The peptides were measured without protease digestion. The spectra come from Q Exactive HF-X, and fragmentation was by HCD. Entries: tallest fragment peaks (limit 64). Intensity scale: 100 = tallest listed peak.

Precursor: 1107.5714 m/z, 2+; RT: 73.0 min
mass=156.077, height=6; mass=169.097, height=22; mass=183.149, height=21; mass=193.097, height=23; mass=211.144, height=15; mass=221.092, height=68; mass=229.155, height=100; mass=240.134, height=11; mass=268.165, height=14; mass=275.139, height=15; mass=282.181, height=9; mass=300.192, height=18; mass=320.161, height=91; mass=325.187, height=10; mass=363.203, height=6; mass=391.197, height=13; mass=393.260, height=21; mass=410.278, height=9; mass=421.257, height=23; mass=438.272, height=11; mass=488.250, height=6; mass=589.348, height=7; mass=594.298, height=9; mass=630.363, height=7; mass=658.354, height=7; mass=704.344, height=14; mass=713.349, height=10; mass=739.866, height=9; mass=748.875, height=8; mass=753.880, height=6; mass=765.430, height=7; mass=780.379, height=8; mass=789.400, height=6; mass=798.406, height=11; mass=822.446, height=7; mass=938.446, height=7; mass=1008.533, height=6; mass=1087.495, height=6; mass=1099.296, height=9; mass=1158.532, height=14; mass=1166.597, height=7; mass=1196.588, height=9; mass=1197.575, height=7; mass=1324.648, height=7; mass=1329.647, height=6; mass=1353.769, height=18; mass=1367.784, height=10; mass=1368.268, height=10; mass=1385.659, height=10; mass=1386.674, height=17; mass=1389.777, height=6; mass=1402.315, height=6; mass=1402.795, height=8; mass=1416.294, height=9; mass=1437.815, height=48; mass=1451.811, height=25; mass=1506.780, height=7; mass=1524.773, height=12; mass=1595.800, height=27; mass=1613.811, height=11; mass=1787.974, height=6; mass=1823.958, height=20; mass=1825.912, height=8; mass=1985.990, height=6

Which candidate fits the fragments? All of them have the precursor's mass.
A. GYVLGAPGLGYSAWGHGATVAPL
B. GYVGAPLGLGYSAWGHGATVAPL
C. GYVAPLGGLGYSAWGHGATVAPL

C, namely GYVAPLGGLGYSAWGHGATVAPL. Matched fragment ions of the b and y series: 12 for A, 12 for B and 16 for C.

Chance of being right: 99%
Labelled peaks: 229.16 = y2; 300.19 = y3; 765.43 = y8; 822.45 = y9; 1008.53 = y10; 1166.60 = y12; 1329.65 = y13; 1386.67 = y14; 1613.81 = y17; 1823.96 = y19; 221.09 = b2; 320.16 = b3; 391.20 = b4; 488.25 = b5; 658.35 = b7; 1985.99 = b21; 211.14 = y2-H2O; 282.18 = y3-H2O; 1595.80 = y17-H2O; 798.41 = y17-H2O++; 193.10 = a2; 363.20 = a4; 630.36 = a7; 169.10 = internal AP; 268.17 = internal VAP; 325.19 = internal PLGG; 438.27 = internal PLGGL